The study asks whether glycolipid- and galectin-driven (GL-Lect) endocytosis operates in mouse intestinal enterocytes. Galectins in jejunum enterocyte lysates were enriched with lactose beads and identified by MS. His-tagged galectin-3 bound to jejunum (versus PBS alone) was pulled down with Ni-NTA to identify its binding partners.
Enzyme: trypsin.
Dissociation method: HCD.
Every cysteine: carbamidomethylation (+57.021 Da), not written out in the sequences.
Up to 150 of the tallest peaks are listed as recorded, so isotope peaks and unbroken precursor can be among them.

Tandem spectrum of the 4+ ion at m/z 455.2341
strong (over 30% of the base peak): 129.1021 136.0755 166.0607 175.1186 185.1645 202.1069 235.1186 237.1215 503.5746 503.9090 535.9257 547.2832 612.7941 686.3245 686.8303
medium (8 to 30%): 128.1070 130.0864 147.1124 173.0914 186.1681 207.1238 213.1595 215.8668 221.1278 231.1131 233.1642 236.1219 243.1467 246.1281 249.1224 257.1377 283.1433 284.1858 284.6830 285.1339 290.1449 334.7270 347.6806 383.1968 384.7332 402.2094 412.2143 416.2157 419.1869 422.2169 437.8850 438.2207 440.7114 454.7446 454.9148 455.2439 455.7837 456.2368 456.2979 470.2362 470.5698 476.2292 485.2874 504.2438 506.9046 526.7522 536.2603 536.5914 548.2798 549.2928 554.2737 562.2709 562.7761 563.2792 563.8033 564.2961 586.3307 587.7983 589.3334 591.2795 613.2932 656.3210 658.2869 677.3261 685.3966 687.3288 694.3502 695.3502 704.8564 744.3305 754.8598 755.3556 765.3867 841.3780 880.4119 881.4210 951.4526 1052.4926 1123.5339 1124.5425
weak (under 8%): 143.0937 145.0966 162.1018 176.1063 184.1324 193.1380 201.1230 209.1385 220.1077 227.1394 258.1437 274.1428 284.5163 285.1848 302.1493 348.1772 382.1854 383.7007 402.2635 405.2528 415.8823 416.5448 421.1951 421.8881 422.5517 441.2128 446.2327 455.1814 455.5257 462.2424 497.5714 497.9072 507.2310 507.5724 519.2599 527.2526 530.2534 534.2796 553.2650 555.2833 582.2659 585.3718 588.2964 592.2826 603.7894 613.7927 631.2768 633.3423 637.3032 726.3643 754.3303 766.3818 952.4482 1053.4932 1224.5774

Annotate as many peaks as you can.
175.1186 is y1, 290.1449 is y2, 419.1869 is y3, 547.2832 is y4, 274.1428 is y4++, 694.3502 is y5, 347.6806 is y5++, 765.3867 is y6, 383.1968 is y6++, 880.4119 is y7, 440.7114 is y7++, 951.4526 is y8, 476.2292 is y8++, 1052.4926 is y9, 526.7522 is y9++, 1123.5339 is y10, 562.2709 is y10++, 1224.5774 is y11, 612.7941 is y11++, 686.3245 is y12++, 754.8598 is y13++, 503.5746 is y13+++, 535.9257 is y14+++, 213.1595 is b2, 530.2534 is y4-NH3, 677.3261 is y5-NH3, 553.2650 is y10-H2O++, 603.7894 is y11-H2O++, 185.1645 is a2, 145.0966 is int TA-CO, 173.0914 is int TA, 207.1238 is int PH-CO, 221.1278 is int FT-CO, 231.1131 is int FT-H2O, 235.1186 is int PH, 249.1224 is int FT, 257.1377 is int HF-CO, 258.1437 is int KE, 285.1339 is int HF, 382.1854 is int PHF, 554.2737 is int PHFTA, 186.1681 is a2 M+1, 236.1219 is int PH M+1, 383.7007 is y6++ M+1, 441.2128 is y7++ M+1, 503.9090 is y13+++ M+1, 504.2438 is y13+++ M+2, 527.2526 is y9++ M+1, 536.2603 is y14+++ M+1, 536.5914 is y14+++ M+2, 562.7761 is y10++ M+1, 563.2792 is y10++ M+2, 613.2932 is y11++ M+1, 613.7927 is y11++ M+2, 686.8303 is y12++ M+1, 687.3288 is y12++ M+2, 695.3502 is y5 M+1, 755.3556 is y13++ M+1, 881.4210 is y7 M+1, 952.4482 is y8 M+1, 1053.4932 is y9 M+1, 1124.5425 is y10 M+1

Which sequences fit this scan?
{"VIPHFTATADAFKEDR": "99%"}

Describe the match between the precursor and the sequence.
Error in ppm: -1.9 (calculated m/z 455.2350).

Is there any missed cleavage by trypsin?
The number of missed sites is 1: after K13.